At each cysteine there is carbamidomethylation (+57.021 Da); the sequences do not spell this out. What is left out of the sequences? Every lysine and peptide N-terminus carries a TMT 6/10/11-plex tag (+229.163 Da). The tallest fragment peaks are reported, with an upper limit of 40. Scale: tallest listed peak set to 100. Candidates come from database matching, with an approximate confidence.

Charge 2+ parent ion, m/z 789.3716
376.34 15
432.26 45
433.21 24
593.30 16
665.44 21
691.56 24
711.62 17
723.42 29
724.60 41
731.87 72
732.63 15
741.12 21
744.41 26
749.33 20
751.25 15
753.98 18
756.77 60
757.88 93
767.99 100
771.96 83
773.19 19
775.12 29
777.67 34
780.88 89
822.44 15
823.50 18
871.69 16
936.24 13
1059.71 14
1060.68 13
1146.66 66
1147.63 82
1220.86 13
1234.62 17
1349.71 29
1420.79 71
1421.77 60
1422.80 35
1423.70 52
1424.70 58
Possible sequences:
1. SDTCEYCGK (confidence 0.99)
Molecular formula: C59[13C]8H106N14[15N]2O23S2 | Backbone bonds with an ion: 4 of 8 | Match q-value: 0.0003 | Precursor neutral mass: 1576.729 Da
Labelled peaks:
376.34 15 y1
432.26 45 b2
433.21 24 n/a
593.30 16 y3
665.44 21 a4
691.56 24 n/a
711.62 17 n/a
723.42 29 n/a
724.60 41 n/a
731.87 72 n/a
732.63 15 n/a
741.12 21 n/a
744.41 26 n/a
749.33 20 n/a
751.25 15 n/a
753.98 18 n/a
756.77 60 y4
757.88 93 n/a
767.99 100 n/a
771.96 83 n/a
773.19 19 n/a
775.12 29 n/a
777.67 34 n/a
780.88 89 n/a
822.44 15 b5
823.50 18 n/a
871.69 16 n/a
936.24 13 n/a
1059.71 14 n/a
1060.68 13 n/a
1146.66 66 y7
1147.63 82 n/a
1220.86 13 n/a
1234.62 17 n/a
1349.71 29 n/a
1420.79 71 n/a
1421.77 60 n/a
1422.80 35 n/a
1423.70 52 n/a
1424.70 58 n/a

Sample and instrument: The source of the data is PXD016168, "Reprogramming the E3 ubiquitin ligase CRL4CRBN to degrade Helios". The biological material was derived from Homo sapiens. Conditions of this sample: run type: fraction series; strain: Jurkat; material: cells; health: T-cell acute lymphoblastic leukemia cell line; time: 4 hours; tmt channels: vehicle (DMSO) x3, ALV1 1 µM, ALV2 1 µM; fraction: 18. The proteins were cleaved with trypsin. Acquired on Orbitrap Fusion Lumos with CID. Fragments were measured at unit resolution, so match them within 0.5 m/z.